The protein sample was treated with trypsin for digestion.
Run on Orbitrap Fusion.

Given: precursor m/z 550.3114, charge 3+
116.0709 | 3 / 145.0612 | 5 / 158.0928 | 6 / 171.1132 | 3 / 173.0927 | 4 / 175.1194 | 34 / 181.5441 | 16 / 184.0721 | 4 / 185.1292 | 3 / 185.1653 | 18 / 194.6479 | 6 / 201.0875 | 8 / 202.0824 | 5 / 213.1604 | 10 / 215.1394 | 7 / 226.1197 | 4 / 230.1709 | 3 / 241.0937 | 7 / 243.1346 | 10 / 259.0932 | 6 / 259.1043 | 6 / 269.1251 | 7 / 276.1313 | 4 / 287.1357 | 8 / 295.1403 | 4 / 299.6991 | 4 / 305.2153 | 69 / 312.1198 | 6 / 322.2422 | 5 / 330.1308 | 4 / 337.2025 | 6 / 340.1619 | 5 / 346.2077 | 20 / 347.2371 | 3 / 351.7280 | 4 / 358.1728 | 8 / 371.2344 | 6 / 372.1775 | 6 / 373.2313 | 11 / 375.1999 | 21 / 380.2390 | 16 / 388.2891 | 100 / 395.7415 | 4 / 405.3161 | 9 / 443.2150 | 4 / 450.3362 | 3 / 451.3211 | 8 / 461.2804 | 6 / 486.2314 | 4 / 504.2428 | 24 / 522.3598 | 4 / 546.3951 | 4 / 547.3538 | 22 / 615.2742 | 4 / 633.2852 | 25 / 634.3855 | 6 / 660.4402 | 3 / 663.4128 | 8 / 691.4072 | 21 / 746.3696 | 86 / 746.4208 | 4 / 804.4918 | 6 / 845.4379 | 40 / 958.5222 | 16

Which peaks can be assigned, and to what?
175.1194 → y1 +R
375.1999 → y3 +AE
504.2428 → y4 +E
633.2852 → y5 +E
746.3696 → y6 +I
845.4379 → y7 +V
958.5222 → y8 +L
145.0612 → b2 +GS
259.1043 → b3 +N
691.4072 → b4 +K[TMTpro]
346.2077 → b4^2
804.4918 → b5 +L
158.0928 → y1-NH3
287.1357 → y2-NH3
358.1728 → y3-NH3
486.2314 → y4-H2O
615.2742 → y5-H2O
241.0937 → b3-H2O
337.2025 → b4-H2O^2
663.4128 → a4
173.0927 → internal-EA-CO
184.0721 → internal-SN-H2O
185.1653 → internal-LV-CO
201.0875 → internal-EA
202.0824 → internal-SN
213.1604 → internal-LV
215.1394 → internal-IE-CO
243.1346 → internal-IE
259.0932 → internal-EE
312.1198 → internal-EEA-H2O
330.1308 → internal-EEA
372.1775 → internal-IEE
443.2150 → internal-IEEA
546.3951 → internal-K[TMTpro]L
547.3538 → internal-NK[TMTpro]
634.3855 → internal-SNK[TMTpro]
660.4402 → internal-NK[TMTpro]L
305.2153 → whole tag

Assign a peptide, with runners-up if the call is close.
GSNK[TMTpro]LVIEEAER (very high)

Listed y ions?
y1, y3, y4, y5, y6, y7 and y8.

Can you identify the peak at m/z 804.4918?
m/z 804.4918 is labelled b5, which refers to the first 5 residues (GSNKL), charge 1+.